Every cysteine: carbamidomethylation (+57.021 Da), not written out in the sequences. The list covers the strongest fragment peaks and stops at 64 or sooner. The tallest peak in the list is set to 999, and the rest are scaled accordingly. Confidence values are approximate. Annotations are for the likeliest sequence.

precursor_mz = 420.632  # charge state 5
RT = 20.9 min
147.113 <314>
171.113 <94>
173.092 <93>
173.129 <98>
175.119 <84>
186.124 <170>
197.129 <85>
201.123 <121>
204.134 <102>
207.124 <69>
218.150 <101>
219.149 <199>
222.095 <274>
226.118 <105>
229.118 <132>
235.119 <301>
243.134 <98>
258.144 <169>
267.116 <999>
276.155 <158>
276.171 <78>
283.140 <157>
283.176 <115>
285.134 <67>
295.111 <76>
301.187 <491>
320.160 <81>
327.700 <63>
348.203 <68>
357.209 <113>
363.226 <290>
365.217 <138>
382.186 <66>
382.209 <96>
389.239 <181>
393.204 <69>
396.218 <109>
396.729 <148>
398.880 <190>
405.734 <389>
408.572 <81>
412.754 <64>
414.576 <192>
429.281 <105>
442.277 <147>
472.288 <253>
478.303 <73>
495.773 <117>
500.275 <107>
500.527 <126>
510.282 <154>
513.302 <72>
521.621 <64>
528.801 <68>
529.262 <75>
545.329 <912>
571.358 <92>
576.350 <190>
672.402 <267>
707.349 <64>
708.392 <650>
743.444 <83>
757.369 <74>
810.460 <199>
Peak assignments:
- 147.113: y1 +K
- 204.134: y2 +G
- 301.187: y3 +P
- 429.281: y4 +K
- 576.350: y5 +F
- 357.209: y6(2+) +H
- 810.460: y7 +P
- 405.734: y7(2+)
- 528.801: y9(2+) +FV
- 414.576: y11(3+) +GK
- 186.124: y2-18
- 283.176: y3-18
Ranking:
* TGDKVELDGKFVPHFKPGK - almost certain
Modifications: none
Theoretical neutral mass: 2098.1211 Da
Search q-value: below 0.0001
Protein: Integration host factor subunit beta (ihfB, B6EIY1)
Location: 66-84
Species: Aliivibrio salmonicida

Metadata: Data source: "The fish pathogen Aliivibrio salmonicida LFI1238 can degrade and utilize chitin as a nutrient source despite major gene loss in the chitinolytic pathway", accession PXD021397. Taxon: Aliivibrio salmonicida LFI1238. Sample details: strain: LFI1238; medium: minimal medium with 1% beta-chitin as sole carbon source; time: mid-exponential phase. Protease: trypsin. Instrument and fragmentation method: Q Exactive, HCD.